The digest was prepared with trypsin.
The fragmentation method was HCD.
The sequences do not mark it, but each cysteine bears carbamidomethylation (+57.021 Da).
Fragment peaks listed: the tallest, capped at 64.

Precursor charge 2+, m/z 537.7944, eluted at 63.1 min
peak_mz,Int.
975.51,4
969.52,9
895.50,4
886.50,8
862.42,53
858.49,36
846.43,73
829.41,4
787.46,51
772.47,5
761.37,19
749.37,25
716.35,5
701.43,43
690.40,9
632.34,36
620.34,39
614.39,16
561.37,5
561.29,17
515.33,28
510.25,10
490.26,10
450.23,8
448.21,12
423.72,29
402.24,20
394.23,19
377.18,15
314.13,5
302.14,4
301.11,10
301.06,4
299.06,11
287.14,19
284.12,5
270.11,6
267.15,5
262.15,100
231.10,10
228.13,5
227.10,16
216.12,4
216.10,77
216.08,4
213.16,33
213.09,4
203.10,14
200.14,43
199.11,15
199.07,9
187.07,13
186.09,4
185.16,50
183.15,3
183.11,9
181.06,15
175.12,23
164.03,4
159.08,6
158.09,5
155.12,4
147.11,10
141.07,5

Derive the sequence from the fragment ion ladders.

The precursor's neutral mass is 1073.574 Da, given m/z 537.7944 and charge 2+.

y ladder, starting at 19.018 for water plus a proton, read from the C-terminus:
y1 175.12: +156.10 = R
y2 262.15: +87.03 = S
y3 377.18: +115.03 = a mass that would fit D
y4 490.26: +113.08 = L/I
y6 632.34: +142.08 = a mass that would fit A + A
y7 761.37: +129.03 = E
y8 862.42: +101.05 = T
y9 975.51: +113.09 = L/I
Spacing between the final y ion and MH+: 99.07 = V

These steps get as far as VLTE<gap 142.08>L<gap 115.03>SR, leaving the gaps open. Read L as L or I.

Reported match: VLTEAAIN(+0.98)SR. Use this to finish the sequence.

The gap of 142.08 is AA, calculated 142.074.
The gap of 115.03 is N(+0.98), calculated 115.027.
Calculated mass 1073.572 Da; observed 1073.574 Da.

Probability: 0.99
Annotated peaks: 175.12 (y1), 262.15 (y2), 377.18 (y3), 490.26 (y4), 632.34 (y6), 761.37 (y7), 862.42 (y8), 975.51 (y9), 213.16 (b2), 158.09 (y1-NH3), 185.16 (a2), 284.12 (int TEA-H2O), 302.14 (int TEA)